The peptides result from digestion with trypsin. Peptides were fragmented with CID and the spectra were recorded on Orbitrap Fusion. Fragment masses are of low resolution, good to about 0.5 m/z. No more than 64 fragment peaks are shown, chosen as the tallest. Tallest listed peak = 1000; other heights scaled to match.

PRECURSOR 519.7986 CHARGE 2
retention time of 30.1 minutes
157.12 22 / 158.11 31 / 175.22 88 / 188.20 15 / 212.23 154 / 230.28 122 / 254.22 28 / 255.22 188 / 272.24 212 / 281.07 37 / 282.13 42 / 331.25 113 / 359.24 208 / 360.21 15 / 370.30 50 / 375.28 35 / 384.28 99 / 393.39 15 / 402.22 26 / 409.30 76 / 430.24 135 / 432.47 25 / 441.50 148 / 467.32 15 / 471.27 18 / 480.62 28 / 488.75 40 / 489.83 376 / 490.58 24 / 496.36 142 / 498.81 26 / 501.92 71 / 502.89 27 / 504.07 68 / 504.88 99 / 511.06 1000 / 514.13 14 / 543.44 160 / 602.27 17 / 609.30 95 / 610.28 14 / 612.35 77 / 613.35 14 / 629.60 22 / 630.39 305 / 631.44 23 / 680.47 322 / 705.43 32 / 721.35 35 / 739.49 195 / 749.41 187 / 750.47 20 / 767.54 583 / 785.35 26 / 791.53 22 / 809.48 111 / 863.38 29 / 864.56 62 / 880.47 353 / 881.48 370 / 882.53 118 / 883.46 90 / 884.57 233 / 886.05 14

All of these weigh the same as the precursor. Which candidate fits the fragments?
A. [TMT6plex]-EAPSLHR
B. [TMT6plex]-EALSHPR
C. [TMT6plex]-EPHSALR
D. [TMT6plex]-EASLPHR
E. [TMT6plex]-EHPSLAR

[TMT6plex]-EALSHPR, choice B. Per candidate, the matched b and y ions number 7 for A, 14 for B, 5 for C, 9 for D and 8 for E.

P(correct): 99%
Ions assigned: 175.22: y1, 272.24: y2, 409.30: y3, 496.36: y4, 609.30: y5, 680.47: y6, 359.24: b1, 430.24: b2, 543.44: b3, 630.39: b4, 767.54: b5, 384.28: b5 2+, 864.56: b6, 157.12: y1-H2O, 158.11: y1-NH3, 254.22: y2-H2O, 255.22: y2-NH3, 612.35: b4-H2O, 749.41: b5-H2O, 331.25: a1, 402.22: a2, 739.49: a5, 511.06: precursor-H2O 2+, 360.21: b1 M+1, 610.28: y5 M+1, 631.44: b4 M+1, 750.47: b5-H2O M+1